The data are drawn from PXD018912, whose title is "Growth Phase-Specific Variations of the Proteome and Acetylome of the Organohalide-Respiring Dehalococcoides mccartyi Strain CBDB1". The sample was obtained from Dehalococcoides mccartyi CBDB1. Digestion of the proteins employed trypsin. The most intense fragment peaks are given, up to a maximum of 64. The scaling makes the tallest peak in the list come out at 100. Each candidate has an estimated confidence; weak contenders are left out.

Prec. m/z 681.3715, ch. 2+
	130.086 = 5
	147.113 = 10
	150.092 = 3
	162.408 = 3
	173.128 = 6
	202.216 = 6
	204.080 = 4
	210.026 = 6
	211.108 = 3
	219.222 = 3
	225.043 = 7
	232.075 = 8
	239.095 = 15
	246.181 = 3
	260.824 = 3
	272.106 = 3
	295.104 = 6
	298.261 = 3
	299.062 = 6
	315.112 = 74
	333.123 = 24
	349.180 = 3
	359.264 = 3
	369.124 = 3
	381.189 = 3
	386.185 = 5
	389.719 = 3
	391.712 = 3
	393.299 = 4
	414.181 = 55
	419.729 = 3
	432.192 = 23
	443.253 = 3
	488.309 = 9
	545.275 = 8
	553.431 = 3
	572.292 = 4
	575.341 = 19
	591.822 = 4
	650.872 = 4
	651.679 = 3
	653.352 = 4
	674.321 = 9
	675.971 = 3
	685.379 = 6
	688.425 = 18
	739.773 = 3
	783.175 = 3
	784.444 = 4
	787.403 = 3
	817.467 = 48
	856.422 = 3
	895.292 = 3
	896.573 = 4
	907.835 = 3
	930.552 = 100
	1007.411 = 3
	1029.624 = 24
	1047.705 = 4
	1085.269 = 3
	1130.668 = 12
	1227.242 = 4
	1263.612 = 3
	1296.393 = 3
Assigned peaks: 147.113 [y1 +K], 246.181 [y2 +V], 359.264 [y3 +L], 488.309 [y4 +E], 575.341 [y5 +S], 688.425 [y6 +L], 817.467 [y7 +E], 930.552 [y8 +I], 1029.624 [y9 +V], 1130.668 [y10 +T], 232.075 [b2 +[Carbamyl]-GM], 333.123 [b3 +T], 432.192 [b4 +V], 545.275 [b5 +I], 674.321 [b6 +E], 787.403 [b7 +L], 130.086 [y1-NH3], 315.112 [b3-H2O], 414.181 [b4-H2O], 856.422 [b8-H2O], 204.080 [a2], 443.253 [int. TVIE]
Peptide matches:
1. [Carbamyl]-GMTVIELSELVK 0.85
Modifications: carbamylation on the N-terminus; Formula: C59H104N14O20S; Explained intensity: 73%; Bond coverage: 10 of 11; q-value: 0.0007; Protein match: Large ribosomal subunit protein bL12 (rplL, Q3ZXY0); Location: 12-23; Order not shown by the fragments: G1-M2